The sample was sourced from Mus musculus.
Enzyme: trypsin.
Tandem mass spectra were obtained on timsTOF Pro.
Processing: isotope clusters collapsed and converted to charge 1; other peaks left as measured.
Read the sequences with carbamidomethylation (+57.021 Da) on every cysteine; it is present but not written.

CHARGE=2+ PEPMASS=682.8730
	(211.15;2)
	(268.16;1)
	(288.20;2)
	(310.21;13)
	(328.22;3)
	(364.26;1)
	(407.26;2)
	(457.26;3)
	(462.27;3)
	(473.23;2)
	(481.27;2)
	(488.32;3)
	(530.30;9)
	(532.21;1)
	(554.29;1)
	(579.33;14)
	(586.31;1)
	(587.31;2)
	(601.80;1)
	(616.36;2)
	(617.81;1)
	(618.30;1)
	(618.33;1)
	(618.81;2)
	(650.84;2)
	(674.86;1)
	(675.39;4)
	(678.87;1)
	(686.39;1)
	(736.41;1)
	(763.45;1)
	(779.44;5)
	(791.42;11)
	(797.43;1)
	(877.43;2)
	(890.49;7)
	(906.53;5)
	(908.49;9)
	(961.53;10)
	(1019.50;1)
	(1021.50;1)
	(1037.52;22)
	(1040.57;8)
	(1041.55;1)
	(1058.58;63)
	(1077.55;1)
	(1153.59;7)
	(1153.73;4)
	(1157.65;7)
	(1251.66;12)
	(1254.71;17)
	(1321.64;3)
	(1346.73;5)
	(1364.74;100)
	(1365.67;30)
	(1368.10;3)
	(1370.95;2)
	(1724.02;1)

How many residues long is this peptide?
10 amino acid residues.

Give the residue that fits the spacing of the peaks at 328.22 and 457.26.
The distance between the peaks is 129.04, which fits the residue mass of glutamate (E), 129.04.

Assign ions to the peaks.
y2+ +IR 288.20
y4+ +SL 488.32
y6+ +YQ 779.44
y7+ +E 908.49
y8+ +E 1037.52
y9+ +K[hydroxyisobutyryl] 1251.66
b2+ +LK[hydroxyisobutyryl] 328.22
b3+ +E 457.26
b4+ +E 586.31
b6+ +YQ 877.43
b8+ +SL 1077.55
y8-H2O+ 1019.50
y9-NH3++ 617.81
b2-H2O+ 310.21
b9-NH3++ 587.31
precursor+ 1364.74

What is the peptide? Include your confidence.
LK[hydroxyisobutyryl]EEYQSLIR - highly likely

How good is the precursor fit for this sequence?
Calc. m/z 682.8746, error -2.4 ppm.

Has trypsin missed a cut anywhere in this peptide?
No missed cleavages.